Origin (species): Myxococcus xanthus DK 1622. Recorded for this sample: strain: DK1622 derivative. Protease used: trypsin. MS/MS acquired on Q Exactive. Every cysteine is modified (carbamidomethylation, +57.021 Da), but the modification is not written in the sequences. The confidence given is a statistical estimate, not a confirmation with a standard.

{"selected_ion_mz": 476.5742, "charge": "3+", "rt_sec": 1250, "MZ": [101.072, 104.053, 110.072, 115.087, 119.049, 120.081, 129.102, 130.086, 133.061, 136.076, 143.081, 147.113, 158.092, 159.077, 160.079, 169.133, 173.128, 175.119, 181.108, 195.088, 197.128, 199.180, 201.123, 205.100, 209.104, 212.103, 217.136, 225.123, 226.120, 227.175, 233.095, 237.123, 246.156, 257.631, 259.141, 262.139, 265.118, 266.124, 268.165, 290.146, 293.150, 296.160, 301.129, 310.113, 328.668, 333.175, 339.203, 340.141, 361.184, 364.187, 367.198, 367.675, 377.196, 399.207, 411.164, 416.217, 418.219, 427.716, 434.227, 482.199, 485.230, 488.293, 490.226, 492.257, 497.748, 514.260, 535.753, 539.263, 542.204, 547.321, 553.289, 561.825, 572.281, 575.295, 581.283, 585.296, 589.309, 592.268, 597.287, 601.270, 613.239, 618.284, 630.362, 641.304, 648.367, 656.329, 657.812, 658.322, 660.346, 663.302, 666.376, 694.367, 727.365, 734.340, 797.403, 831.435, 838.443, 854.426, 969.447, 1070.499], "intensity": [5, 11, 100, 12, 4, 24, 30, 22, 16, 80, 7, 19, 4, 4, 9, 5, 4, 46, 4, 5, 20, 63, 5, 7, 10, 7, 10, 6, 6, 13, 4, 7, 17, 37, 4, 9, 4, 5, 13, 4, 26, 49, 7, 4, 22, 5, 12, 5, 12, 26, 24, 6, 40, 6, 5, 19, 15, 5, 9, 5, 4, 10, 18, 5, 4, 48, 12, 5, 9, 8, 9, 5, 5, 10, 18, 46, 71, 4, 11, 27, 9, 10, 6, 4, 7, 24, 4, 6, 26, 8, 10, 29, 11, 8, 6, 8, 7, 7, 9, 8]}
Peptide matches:
* IIMTDGHAPGPYR, 0.99
Modified residues: none | Chemical formula: C63H98N18O18S | Monoisotopic mass: 1426.7027 Da | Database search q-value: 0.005 | From protein: Peptidase, M13 (Neprilysin) family (MXAN_3440, Q1D6T6) | Taxon: Myxococcus xanthus | Measured neutral mass: 1426.701 Da
Assigned peaks:
- 175.119: y1 +R
- 492.257: y4 +GPY
- 589.309: y5 +P
- 660.346: y6 +A
- 797.403: y7 +H
- 399.207: y7^2+
- 854.426: y8 +G
- 427.716: y8^2+
- 969.447: y9 +D
- 485.230: y9^2+
- 1070.499: y10 +T
- 535.753: y10^2+
- 601.270: y11^2+ +M
- 657.812: y12^2+ +I
- 227.175: b2 +II
- 158.092: y1-NH3
- 572.281: y5-NH3
- 592.268: y11-H2O^2+
- 199.180: a2
- 226.120: int(APG)
- 266.124: int(GHA)
- 310.113: int(DGH)
- 411.164: int(TDGH)
- 104.053: imm M
- 110.072: imm H
- 136.076: imm Y
Further peaks fit a co-eluting peptide: RFNYLHYTADK (3+, m/z 476.57): y1 147.113, y2 262.139, y3 333.175, b3 418.219, y4 434.227, b4 581.283, y5 597.287, b5 694.367